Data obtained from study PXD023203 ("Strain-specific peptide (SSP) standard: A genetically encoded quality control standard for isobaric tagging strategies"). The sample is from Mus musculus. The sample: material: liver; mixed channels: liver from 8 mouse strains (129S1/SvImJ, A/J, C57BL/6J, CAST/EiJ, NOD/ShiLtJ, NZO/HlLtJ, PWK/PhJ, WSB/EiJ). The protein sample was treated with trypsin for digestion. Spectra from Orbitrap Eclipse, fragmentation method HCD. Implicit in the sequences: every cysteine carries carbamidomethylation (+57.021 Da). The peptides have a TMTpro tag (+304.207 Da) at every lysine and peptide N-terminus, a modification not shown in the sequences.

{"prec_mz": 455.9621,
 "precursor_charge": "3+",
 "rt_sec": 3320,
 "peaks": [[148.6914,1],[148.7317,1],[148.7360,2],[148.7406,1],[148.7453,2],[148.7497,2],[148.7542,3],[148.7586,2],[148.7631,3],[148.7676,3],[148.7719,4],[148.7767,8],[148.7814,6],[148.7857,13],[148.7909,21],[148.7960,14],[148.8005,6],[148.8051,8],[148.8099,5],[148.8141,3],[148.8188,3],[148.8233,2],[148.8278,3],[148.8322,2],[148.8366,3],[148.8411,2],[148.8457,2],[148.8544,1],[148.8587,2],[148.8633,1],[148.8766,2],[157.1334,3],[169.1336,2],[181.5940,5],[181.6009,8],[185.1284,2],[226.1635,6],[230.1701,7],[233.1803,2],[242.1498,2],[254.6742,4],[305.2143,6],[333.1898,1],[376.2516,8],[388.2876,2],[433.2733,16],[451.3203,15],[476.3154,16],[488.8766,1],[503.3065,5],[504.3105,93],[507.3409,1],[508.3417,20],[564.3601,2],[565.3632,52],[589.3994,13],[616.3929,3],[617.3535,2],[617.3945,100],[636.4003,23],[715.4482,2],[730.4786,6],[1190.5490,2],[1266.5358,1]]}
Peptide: QALLAGGK
Certainty: very strong
Modifications: only the fixed ones | Molecular formula: C49[13C]14H110N12[15N]4O16 | Mass error: +0.6 ppm | Intensity explained: 67% | Residues whose order the peaks leave open: none
Fragment annotation:
m/z 451.3203: y1
m/z 226.1635: y1^2
m/z 508.3417: y2
m/z 254.6742: y2^2
m/z 565.3632: y3
m/z 636.4003: y4
m/z 433.2733: b1
m/z 504.3105: b2
m/z 617.3945: b3
m/z 730.4786: b4
m/z 476.3154: a2
m/z 589.3994: a3
m/z 157.1334: int. AL-CO
m/z 185.1284: int. AL
m/z 242.1498: int. LAG
m/z 305.2143: tag ion